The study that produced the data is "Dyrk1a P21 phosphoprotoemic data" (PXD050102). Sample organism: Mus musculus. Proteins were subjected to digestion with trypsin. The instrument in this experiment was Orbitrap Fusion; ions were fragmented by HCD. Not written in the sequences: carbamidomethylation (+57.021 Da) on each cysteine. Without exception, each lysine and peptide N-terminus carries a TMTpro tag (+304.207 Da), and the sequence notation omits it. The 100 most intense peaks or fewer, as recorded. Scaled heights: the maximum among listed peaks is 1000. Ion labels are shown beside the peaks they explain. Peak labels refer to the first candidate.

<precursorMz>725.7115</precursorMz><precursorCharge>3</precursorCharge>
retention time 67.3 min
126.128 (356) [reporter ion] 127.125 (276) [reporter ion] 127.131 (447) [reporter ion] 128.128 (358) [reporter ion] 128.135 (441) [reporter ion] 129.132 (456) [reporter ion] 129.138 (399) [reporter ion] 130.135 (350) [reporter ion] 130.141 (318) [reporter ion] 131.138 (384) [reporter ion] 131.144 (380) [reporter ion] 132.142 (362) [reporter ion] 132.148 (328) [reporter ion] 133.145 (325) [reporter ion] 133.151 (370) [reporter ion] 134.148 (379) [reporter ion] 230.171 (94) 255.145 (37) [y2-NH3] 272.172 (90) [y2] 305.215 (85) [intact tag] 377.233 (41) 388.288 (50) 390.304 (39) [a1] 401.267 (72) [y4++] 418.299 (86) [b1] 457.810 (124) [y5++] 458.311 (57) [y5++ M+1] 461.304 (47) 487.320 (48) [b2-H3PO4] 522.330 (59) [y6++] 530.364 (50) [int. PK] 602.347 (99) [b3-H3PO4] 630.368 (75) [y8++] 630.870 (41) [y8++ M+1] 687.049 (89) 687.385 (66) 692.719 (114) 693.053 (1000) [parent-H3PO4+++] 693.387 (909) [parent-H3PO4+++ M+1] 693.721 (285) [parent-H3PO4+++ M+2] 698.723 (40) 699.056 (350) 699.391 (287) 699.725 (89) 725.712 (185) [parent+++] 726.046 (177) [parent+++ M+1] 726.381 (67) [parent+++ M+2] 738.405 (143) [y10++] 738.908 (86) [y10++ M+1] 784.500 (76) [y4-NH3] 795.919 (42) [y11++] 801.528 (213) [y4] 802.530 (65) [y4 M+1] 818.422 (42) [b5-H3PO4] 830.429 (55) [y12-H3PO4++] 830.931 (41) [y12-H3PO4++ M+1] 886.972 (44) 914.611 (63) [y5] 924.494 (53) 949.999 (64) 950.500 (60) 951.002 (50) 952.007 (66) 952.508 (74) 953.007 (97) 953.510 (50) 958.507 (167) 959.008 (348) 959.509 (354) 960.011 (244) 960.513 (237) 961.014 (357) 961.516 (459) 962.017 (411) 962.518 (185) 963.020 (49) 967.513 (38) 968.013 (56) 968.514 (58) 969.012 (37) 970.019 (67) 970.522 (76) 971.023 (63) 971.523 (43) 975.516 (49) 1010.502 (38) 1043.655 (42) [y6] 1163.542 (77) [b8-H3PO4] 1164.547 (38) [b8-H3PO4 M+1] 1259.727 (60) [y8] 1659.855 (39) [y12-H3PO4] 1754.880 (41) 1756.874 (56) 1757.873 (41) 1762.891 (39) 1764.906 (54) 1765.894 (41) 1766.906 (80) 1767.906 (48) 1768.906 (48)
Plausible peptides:
* IS(ph)DSESEELPKPR (0.99)
PTMs: phosphorylation on S2
Molecular formula: C78[13C]14H154N19[15N]4O34P
Bonds covered: 8 of 12
Neutral mass: 2174.113 Da